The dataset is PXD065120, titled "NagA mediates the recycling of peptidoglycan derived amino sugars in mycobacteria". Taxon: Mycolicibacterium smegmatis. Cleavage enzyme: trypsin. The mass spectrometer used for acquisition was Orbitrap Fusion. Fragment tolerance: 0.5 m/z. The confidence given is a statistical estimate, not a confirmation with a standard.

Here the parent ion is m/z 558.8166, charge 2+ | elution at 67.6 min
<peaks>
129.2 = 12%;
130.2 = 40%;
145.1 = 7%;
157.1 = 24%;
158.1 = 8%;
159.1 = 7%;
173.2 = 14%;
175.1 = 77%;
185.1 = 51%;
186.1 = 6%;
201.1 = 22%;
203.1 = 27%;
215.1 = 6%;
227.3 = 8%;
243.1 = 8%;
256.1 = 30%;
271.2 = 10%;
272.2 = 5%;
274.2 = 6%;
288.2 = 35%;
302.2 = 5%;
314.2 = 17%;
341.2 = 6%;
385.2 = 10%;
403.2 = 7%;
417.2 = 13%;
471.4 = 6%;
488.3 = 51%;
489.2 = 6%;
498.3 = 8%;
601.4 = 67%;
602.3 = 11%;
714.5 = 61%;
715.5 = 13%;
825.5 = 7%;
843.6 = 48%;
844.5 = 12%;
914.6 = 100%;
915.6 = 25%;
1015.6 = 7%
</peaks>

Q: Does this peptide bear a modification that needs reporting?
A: No, none to report.

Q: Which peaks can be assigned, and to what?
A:
288.2	y2 +LR
417.2	y3 +E
488.3	y4 +A
601.4	y5 +L
714.5	y6 +L
843.6	y7 +E
914.6	y8 +A
1015.6	y9 +T
203.1	b2 +TT
274.2	b3 +A
403.2	b4 +E
157.1	y1-18
271.2	y2-17
471.4	y4-17
825.5	y7-18
185.1	b2-18
256.1	b3-18
385.2	b4-18
498.3	b5-18
175.1	y1 or a2
489.2	y4 isotope
602.3	y5 isotope
715.5	y6 isotope
844.5	y7 isotope
915.6	y8 isotope

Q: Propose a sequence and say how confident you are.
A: TTAELLAELR
Match confidence: 99%

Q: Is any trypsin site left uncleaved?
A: No missed sites.

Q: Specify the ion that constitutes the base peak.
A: It is y8 at m/z 914.6: the last 8 residues (AELLAELR), charge 1+.